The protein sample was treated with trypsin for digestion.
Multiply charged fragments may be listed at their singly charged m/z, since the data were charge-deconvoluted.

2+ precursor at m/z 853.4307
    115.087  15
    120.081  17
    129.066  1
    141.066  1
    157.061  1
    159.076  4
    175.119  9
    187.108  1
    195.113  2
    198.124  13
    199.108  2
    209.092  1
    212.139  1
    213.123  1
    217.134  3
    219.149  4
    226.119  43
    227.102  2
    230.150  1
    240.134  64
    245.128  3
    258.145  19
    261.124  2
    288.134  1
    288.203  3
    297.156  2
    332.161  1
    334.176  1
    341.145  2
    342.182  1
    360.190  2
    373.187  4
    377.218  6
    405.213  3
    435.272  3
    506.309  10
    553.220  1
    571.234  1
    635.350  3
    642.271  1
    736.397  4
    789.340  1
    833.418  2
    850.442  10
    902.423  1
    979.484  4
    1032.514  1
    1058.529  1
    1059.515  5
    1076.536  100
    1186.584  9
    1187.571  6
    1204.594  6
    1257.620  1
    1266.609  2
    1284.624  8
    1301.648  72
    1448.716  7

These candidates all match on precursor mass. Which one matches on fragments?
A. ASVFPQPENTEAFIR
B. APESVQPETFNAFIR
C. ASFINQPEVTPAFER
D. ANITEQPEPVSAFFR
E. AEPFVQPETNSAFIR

A
Matched b and y fragment ions: 15 for A, 4 for B, 2 for C, 1 for D and 4 for E.

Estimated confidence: secure
Annotated peaks: 120.081 is Imm-F, 141.066 is b2-H2O, 159.076 is b2, 175.119 is y1, 187.108 is int. SV, 198.124 is int. PQ-CO, 199.108 is int. PE-CO, 209.092 is int. PE-H2O, 217.134 is int. FP-CO, 226.119 is int. PQ, 227.102 is int. PE, 230.150 is a3, 240.134 is b3-H2O, 245.128 is int. FP, 258.145 is b3, 288.203 is y2, 334.176 is int. SVF, 341.145 is int. PEN, 373.187 is int. FPQ, 377.218 is a4, 405.213 is b4, 435.272 is y3, 506.309 is y4, 571.234 is int. PENTE, 635.350 is y5, 642.271 is int. PENTEA, 736.397 is y6, 833.418 is y7-NH3, 850.442 is y7, 979.484 is y8, 1058.529 is y9-H2O, 1059.515 is y9-NH3, 1076.536 is y9, 1186.584 is y10-H2O, 1187.571 is y10-NH3, 1204.594 is y10, 1284.624 is y11-NH3, 1301.648 is y11, 1448.716 is y12